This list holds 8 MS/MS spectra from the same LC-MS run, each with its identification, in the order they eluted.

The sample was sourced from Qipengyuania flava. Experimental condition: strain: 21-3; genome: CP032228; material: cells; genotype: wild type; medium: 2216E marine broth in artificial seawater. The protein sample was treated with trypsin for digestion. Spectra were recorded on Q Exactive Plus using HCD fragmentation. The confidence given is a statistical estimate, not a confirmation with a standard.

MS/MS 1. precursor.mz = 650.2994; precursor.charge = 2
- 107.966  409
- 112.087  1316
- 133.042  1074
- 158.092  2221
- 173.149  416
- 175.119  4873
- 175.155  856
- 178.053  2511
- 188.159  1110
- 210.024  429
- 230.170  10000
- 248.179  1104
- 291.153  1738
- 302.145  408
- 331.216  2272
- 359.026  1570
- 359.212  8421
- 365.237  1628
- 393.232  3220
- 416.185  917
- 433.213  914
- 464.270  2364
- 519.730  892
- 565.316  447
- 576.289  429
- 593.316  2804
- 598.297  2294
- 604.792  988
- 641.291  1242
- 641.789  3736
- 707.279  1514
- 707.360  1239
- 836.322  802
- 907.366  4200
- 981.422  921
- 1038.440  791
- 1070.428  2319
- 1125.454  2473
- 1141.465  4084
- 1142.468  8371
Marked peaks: tag ion = 230.170; y1 = 175.119; y8 = 907.366; precursor-NH3++ = 641.789; b1 = 393.232; b3 = 593.316; b2 = 464.270; y1-NH3 = 158.092; a1 = 365.237; y6 = 707.279; immonium R-NH3 = 112.087; precursor-H2O++ = 641.291; b4 = 707.360; immonium C(cam) = 133.042; b6 = 981.422; y4-NH3 = 416.185; y4 = 433.213; y7 = 836.322; b7 = 1038.440; a3 = 565.316; y3-NH3 = 302.145
Sequence: [TMT6plex]-YAENC[Carbamidomethyl]NGSR (prob. 99%)
Modified residues: a TMT 6/10/11-plex tag on the N-terminus and carbamidomethylation on C5; Error: -2.6 ppm; Intensity explained: 52%; Stretches of unproven order: none

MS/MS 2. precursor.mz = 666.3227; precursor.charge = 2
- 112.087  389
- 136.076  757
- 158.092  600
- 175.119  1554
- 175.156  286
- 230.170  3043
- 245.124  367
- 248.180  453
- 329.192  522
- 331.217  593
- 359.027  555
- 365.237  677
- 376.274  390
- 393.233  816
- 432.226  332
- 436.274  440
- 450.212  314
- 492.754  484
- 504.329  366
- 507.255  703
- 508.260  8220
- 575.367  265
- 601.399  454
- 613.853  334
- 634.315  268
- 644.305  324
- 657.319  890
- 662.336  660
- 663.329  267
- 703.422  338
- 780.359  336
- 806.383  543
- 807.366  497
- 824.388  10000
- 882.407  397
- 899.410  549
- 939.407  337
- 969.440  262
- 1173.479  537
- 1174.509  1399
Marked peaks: y8 = 824.388; b2 = 508.260; tag ion = 230.170; y1 = 175.119; precursor-H2O++ = 657.319; b1 = 393.233; immonium Y = 136.076; y5 = 507.255; a1 = 365.237; b4 = 662.336; y1-NH3 = 158.092; y8-H2O = 806.383; y8-NH3 = 807.366; b6 = 882.407; immonium R-NH3 = 112.087; y2-NH3 = 245.124; y9 = 939.407; y4-H2O = 432.226; b7 = 969.440
Sequence: [TMT6plex]-YDPGYGSTSR (prob. 99%)
Modified residues: a TMT 6/10/11-plex tag on the N-terminus; Error: -3.6 ppm; Intensity explained: 77%; Stretches of unproven order: P3-G4, T8-S9

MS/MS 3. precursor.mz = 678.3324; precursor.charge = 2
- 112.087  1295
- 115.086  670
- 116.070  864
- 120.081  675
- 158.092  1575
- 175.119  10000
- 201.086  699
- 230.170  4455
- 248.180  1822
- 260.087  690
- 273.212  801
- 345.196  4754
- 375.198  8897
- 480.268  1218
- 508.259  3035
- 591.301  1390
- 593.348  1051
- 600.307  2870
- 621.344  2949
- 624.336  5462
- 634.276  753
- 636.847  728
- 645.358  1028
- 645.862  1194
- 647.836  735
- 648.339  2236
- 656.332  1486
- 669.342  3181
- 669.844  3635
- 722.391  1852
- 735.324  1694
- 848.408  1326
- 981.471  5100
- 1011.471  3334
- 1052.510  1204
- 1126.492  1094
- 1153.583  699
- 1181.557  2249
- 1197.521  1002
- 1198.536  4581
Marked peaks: y1 = 175.119; y3 = 375.198; b7 = 981.471; b1 = 345.196; tag ion = 230.170; y9 = 1011.471; b2 = 508.259; b3 = 621.344; b9 = 1181.557; b4 = 722.391; y7 = 735.324; y1-NH3 = 158.092; y8 = 848.408; immonium R-NH3 = 112.087; a2 = 480.268; b8 = 1052.510; a3 = 593.348; y6 = 634.276; int AE = 201.086; int SGD = 260.087
Sequence: [TMT6plex]-DYITSGDAER (prob. 99%)
Modified residues: a TMT 6/10/11-plex tag on the N-terminus; Error: -4.8 ppm; Intensity explained: 62%; Stretches of unproven order: S5-D7

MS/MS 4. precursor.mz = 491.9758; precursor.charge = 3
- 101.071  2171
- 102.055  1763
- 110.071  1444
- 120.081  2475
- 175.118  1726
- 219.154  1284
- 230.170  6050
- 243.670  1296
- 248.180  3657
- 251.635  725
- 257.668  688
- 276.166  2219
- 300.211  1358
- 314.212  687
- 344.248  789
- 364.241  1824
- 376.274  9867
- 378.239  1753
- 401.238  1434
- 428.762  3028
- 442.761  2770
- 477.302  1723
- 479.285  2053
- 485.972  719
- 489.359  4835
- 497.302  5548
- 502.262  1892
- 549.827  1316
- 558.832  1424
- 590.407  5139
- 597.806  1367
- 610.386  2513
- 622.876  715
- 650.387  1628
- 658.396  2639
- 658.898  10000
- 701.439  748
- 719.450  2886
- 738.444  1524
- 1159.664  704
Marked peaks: y1 = 376.274; tag ion = 230.170; b2-NH3 = 497.302; y3 = 590.407; y2 = 489.359; y4 = 719.450; b5++ = 442.761; b3-NH3 = 610.386; immonium Q = 101.071; immonium E = 102.055; b4++ = 378.239; b4-NH3 = 738.444; b7++ = 549.827; y4-H2O = 701.439; precursor-H2O+++ = 485.972; b2++ = 257.668; b3++ = 314.212
Sequence: [TMT6plex]-RQLQETLK[TMT6plex] (prob. 99%)
Modified residues: a TMT 6/10/11-plex tag on the N-terminus and a TMT 6/10/11-plex tag on K8; Error: -1.7 ppm; Intensity explained: 52%; Stretches of unproven order: R1-Q2

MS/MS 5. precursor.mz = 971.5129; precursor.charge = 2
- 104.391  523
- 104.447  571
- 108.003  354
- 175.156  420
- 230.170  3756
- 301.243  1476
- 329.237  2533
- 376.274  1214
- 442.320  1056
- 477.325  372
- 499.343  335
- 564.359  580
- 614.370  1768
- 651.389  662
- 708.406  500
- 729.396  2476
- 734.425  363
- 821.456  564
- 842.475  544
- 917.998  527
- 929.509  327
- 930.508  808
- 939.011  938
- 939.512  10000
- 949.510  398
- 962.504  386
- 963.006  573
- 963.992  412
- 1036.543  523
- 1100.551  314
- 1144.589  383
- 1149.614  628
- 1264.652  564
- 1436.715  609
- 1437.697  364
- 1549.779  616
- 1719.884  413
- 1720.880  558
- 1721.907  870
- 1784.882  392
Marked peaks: precursor-CH4SO++ = 939.512; tag ion = 230.170; b1 = 329.237; b5 = 729.396; b4 = 614.370; a1 = 301.243; y1 = 376.274; b2 = 442.320; y4 = 651.389; y14-CH4SO = 1549.779; y3 = 564.359; precursor-NH3++ = 963.006; y6-CH4SO = 821.456; y11-CH4SO = 1264.652; b6 = 842.475; y9-CH4SO = 1036.543; y8-CH4SO = 949.510; precursor-H2O++ = 962.504; b10 = 1144.589; y2 = 477.325; y5-CH4SO = 734.425; b3 = 499.343; b7 = 929.509; y9 = 1100.551
Sequence: [TMT6plex]-VLGDDLSGASM[Oxidation]SSTK[TMT6plex] (prob. 99%)
Modified residues: a TMT 6/10/11-plex tag on the N-terminus, oxidation on M11 and a TMT 6/10/11-plex tag on K15; Error: -0.9 ppm; Intensity explained: 78%; Stretches of unproven order: G8-S10

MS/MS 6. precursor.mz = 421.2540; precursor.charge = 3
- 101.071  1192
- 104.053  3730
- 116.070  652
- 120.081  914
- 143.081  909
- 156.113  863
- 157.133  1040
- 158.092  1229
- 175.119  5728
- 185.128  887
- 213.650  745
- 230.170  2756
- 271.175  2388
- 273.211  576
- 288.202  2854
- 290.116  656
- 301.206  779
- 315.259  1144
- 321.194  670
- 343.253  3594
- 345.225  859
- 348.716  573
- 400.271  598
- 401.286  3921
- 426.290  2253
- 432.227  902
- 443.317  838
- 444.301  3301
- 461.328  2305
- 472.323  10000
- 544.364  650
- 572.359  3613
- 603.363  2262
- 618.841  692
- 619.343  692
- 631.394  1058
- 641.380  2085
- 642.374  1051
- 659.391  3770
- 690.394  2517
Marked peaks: y4 = 472.323; y1 = 175.119; y3 = 401.286; b4 = 659.391; immonium M = 104.053; b3 = 572.359; b1 = 343.253; b2 = 444.301; y2 = 288.202; tag ion = 230.170; y6 = 690.394; y2-NH3 = 271.175; y5 = 603.363; b2-H2O = 426.290; b4-H2O = 641.380; y1-NH3 = 158.092; immonium Q = 101.071; a1 = 315.259; a4 = 631.394; int AI-CO = 157.133; int AI = 185.128; int SMA = 290.116; a3 = 544.364
Sequence: [TMT6plex]-LTQSMAIIR (prob. 99%)
Modified residues: a TMT 6/10/11-plex tag on the N-terminus; Error: -2.0 ppm; Intensity explained: 81%; Stretches of unproven order: none

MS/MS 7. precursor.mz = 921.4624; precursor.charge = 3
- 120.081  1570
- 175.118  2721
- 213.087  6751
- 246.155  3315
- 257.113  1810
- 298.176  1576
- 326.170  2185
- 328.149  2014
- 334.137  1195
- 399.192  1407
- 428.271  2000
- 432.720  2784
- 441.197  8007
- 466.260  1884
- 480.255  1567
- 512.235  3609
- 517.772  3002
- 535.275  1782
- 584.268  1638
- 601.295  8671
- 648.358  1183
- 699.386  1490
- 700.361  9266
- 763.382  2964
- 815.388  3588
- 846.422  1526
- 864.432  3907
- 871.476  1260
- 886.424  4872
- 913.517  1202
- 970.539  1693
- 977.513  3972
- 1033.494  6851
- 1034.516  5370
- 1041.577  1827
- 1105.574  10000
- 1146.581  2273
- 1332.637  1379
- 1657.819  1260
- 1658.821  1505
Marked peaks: b9 = 1105.574; y6 = 700.361; y5 = 601.295; int PDID = 441.197; y9 = 1033.494; int PD = 213.087; y8 = 886.424; b7 = 977.513; b6 = 864.432; int PDIDA = 512.235; y7 = 815.388; y2 = 246.155; b5 = 763.382; y1 = 175.118; y10 = 1146.581; int PDI = 326.170; b9-CH4SO = 1041.577; b3 = 535.275; b8-CH4SO = 970.539; y5-NH3 = 584.268; immonium F = 120.081; b6-H2O = 846.422; b5-CH4SO = 699.386; y7-H2O++ = 399.192; y12 = 1332.637; b7-CH4SO = 913.517; int FAD = 334.137; b4 = 648.358
Sequence: [TMT6plex]-SAM[Oxidation]LDTIGAPDIDALFADVPEEAR (prob. 99%)
Modified residues: a TMT 6/10/11-plex tag on the N-terminus and oxidation on M3; Error: -1.1 ppm; Intensity explained: 79%; Stretches of unproven order: S1-M3, G8-A9, P10-I12, D13-A14, P20-E22

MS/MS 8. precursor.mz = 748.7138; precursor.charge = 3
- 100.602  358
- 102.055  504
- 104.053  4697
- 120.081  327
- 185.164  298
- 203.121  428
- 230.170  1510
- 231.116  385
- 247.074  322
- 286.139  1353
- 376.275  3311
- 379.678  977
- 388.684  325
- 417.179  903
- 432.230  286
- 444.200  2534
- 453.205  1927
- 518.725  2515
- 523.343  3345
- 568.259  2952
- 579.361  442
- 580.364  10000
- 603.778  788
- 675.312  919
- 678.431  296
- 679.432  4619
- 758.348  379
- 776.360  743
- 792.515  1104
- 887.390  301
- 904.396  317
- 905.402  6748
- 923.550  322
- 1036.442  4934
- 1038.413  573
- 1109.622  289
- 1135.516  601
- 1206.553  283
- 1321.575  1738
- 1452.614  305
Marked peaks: y3 = 580.364; b6 = 905.402; b7 = 1036.442; immonium M = 104.053; y4 = 679.432; y2 = 523.343; y1 = 376.275; b10 = 1321.575; tag ion = 230.170; int VAD = 286.139; y5 = 792.515; b4 = 675.312; int MVAD = 417.179; b5 = 776.360; b8 = 1135.516; immonium E = 102.055; int MV-CO = 203.121; int MV = 231.116; b5-H2O = 758.348; immonium F = 120.081; int DM = 247.074; y6 = 923.550; b11 = 1452.614; b6-H2O = 887.390; y8 = 1109.622; b2 = 432.230; b9 = 1206.553
Sequence: [TMT6plex]-SDNETEMVADMLVGFK[TMT6plex] (prob. 99%)
Modified residues: a TMT 6/10/11-plex tag on the N-terminus and a TMT 6/10/11-plex tag on K16; Error: -1.1 ppm; Intensity explained: 78%; Stretches of unproven order: S1-D2, N3-E4